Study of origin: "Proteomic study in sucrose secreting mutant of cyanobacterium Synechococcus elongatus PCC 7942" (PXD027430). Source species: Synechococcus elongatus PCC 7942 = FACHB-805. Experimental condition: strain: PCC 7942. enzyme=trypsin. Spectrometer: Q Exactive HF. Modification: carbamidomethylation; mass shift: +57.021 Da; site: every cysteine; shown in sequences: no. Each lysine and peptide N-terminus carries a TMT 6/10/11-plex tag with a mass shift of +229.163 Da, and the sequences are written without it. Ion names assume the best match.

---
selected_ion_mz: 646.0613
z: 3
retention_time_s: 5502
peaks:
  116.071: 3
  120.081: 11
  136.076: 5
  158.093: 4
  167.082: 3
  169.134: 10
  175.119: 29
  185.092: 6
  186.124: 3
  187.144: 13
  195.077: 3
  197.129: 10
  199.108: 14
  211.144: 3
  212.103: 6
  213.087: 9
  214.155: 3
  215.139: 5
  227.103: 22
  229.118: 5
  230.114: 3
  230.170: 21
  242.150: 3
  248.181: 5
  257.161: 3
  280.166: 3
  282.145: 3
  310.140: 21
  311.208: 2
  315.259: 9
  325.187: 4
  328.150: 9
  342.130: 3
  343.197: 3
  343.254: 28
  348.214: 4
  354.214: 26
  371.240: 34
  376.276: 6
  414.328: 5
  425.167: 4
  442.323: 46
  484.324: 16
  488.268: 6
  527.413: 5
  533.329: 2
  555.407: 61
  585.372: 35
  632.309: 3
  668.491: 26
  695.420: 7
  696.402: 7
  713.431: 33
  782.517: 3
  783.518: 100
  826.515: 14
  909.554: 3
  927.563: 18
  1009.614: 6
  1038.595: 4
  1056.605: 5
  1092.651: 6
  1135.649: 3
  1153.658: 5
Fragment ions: 175.119 y1; 371.240 y3; 186.124 y3++; 484.324 y4; 585.372 y5; 713.431 y6; 826.515 y7; 927.563 y8; 1056.605 y9; 1153.658 y10; 343.254 b1; 442.323 b2; 555.407 b3; 668.491 b4; 783.518 b5; 1009.614 b7; 158.093 y1-NH3; 257.161 y2-NH3; 354.214 y3-NH3; 695.420 y6-H2O; 696.402 y6-NH3; 348.214 y6-H2O++; 909.554 y8-H2O; 1038.595 y9-H2O; 1135.649 y10-H2O; 1092.651 b8-H2O; 315.259 a1; 414.328 a2; 527.413 a3; 169.134 internal-PV-CO; 185.092 internal-DP-CO; 187.144 internal-TL-CO; 197.129 internal-PV; 199.108 internal-PE-CO; 211.144 internal-LP; 212.103 internal-QT-H2O; 213.087 internal-DP; 214.155 internal-LQ-CO; 215.139 internal-TL; 227.103 internal-PE; 229.118 internal-ID; 230.114 internal-QT; 242.150 internal-LQ; 310.140 internal-PET-H2O; 325.187 internal-TLQ-H2O; 328.150 internal-PET; 342.130 internal-DPE; 343.197 internal-TLQ; 230.170 intact tag
Call: LVLIDPETLQTLPVR
Confidence in the match: confident, 99%
PTMs: only the fixed ones; Calculated mass: 1935.1608 Da; Precursor mass error: +0.7 ppm; Cleavages seen: 13 of 14; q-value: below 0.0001; Source protein: 3-dehydroquinate synthase (aroB, Q5N3D4); Residues: 166-180; Species: Synechococcus sp.; Measured neutral mass: 1935.162 Da